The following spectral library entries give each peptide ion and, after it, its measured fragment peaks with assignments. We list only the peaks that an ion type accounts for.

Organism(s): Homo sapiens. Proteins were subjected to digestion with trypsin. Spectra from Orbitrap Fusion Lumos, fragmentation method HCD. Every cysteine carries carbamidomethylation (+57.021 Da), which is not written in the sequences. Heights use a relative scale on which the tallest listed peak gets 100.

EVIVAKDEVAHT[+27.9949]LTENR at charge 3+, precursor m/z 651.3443
• [110.071, 40] immonium H
• [175.119, 19] y1
• [185.165, 33] internal VI-CO
• [200.141, 10] internal AK
• [201.124, 100] a2
• [211.108, 22] b2-H2O
• [213.160, 15] internal VI
• [229.118, 86] b2
• [272.137, 12] y2-NH3
• [289.162, 27] y2
• [324.191, 24] b3-H2O
• [342.203, 20] b3
• [440.724, 19] y7-H2O(2+)
• [442.740, 25] b8(2+)
• [449.724, 23] y7(2+)
• [502.218, 8] y4-NH3
• [519.255, 20] y4
• [596.315, 9] b11(2+)
• [632.342, 23] y5
• [656.813, 19] y11(2+)
• [720.862, 30] y12(2+)
• [743.369, 41] y6-H2O
• [756.382, 45] y13(2+)
• [761.381, 20] y6
• [805.915, 37] y14(2+)
• [898.435, 41] y7
• [969.480, 45] y8
• [1068.549, 11] y9
• [1197.577, 14] y10
• [1312.605, 25] y11
How sure: 90%